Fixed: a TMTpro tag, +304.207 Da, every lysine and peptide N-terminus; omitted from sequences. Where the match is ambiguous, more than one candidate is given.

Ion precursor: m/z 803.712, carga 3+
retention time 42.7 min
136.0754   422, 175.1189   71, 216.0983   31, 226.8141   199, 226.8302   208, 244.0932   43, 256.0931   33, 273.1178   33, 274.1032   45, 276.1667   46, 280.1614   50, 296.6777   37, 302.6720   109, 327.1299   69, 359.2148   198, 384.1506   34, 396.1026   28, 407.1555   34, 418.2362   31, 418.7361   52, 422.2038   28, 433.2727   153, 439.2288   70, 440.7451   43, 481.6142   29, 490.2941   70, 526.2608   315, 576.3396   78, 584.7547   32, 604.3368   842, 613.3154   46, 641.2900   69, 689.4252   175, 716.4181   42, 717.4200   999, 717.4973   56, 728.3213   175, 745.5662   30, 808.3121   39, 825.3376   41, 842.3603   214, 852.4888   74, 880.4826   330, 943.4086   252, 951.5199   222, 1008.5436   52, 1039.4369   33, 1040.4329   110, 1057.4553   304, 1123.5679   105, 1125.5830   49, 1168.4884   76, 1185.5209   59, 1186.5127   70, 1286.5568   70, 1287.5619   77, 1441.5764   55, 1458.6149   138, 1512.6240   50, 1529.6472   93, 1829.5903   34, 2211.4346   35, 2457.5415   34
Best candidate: QGNLYAGDTQNTNSDSYTR - 99%
Elemental formula: C93[13C]7H154N28[15N]2O39 | Monoisotopic mass: 2408.1165 Da | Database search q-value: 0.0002 | Observed mass: 2408.114 Da | Residues the ladder does not order: none
Peak annotations: 175.1189 = y1, 276.1667 = y2, 439.2288 = y3, 526.2608 = y4, 641.2900 = y5, 728.3213 = y6, 842.3603 = y7, 943.4086 = y8, 1057.4553 = y9, 1185.5209 = y10, 1286.5568 = y11, 1458.6149 = y13, 1529.6472 = y14, 433.2727 = b1, 490.2941 = b2, 604.3368 = b3, 717.4200 = b4, 880.4826 = b5, 951.5199 = b6, 1008.5436 = b7, 1123.5679 = b8, 422.2038 = y3-NH3, 825.3376 = y7-NH3, 1039.4369 = y9-H2O, 1040.4329 = y9-NH3, 1168.4884 = y10-NH3, 1441.5764 = y13-NH3, 1512.6240 = y14-NH3, 576.3396 = a3, 689.4252 = a4, 852.4888 = a5, 216.0983 = NT internal, 244.0932 = AGD internal, 256.0931 = GDT-H2O internal, 274.1032 = GDT internal, 407.1555 = YAGD internal, 136.0754 = imm(Y), 1287.5619 = y11 isotope

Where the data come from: Peptides were produced with trypsin as the protease. The instrument used was Orbitrap Fusion Lumos.